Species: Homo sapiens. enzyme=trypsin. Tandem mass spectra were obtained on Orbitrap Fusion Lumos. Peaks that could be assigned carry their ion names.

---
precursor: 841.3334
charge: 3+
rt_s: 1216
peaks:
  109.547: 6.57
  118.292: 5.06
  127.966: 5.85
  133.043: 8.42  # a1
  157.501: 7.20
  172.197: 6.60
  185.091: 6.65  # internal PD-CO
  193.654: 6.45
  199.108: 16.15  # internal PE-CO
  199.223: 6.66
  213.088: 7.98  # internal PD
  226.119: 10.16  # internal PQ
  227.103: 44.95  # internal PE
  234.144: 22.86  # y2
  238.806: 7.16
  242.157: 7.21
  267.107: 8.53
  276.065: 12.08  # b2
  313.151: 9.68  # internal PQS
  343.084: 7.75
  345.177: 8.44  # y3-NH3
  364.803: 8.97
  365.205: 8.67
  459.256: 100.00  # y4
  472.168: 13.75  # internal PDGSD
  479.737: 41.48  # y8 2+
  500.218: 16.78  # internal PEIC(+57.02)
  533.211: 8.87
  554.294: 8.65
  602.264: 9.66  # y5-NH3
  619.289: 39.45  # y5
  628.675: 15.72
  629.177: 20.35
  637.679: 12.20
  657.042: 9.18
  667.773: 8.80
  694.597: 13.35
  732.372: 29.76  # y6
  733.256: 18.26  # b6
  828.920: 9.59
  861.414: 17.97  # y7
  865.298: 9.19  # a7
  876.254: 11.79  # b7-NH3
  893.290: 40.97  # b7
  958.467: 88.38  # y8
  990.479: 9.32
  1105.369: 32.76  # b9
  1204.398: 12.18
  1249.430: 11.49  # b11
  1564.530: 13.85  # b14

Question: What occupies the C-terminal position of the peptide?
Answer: Lysine (K)

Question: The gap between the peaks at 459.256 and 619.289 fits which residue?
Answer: That is a gap of 160.033, so it matches cysteine (C) with carbamidomethylation (residue mass 160.031).

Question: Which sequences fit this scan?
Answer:
  C(+57.02)DGERDC(+57.02)PDGSDEAPEIC(+57.02)PQSK	99%

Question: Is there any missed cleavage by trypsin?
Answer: 1 (after R5).

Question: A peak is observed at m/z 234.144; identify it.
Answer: At m/z 234.144 the ion is y2, which denotes the last 2 residues (SK), charge 1+.

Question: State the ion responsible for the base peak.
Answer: The ion y4 accounts for m/z 459.256: the last 4 residues (PQSK), charge 1+.